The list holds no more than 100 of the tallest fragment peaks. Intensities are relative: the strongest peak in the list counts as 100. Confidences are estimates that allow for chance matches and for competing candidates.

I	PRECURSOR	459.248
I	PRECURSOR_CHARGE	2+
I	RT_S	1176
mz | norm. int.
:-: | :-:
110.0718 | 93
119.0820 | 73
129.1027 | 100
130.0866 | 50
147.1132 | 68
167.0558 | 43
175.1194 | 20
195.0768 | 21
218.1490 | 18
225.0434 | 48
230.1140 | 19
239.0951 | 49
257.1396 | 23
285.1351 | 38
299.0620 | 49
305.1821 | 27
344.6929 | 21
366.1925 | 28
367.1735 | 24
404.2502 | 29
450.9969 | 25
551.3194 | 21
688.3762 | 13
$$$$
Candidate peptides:
1) TQHFVSAK - 99%
PTMs: none
Molecular formula: C41H64N12O12
Source protein: Alpha-L-fucosidase (FUCA1, F6SS69)
Taxon: Equus caballus
Neutral mass: 916.481 Da
Order not fixed by the main ion series: T1-Q2
Marked peaks: imm. H 110.0718, y1-H2O 129.1027, y1-NH3 130.0866, y1 147.1132, y2 218.1490, b2 230.1140, int. HF-CO 257.1396, int. HF 285.1351, y3 305.1821, y6^2 344.6929, b3 367.1735, y4 404.2502, y5 551.3194, y6 688.3762

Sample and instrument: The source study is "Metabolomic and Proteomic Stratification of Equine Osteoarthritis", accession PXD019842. The sample under study is from Equus caballus. Recorded for this sample: material: synovial fluid; extract: ProteoMiner depleted. Digestion was done with trypsin. Note that the instrument was Q Exactive.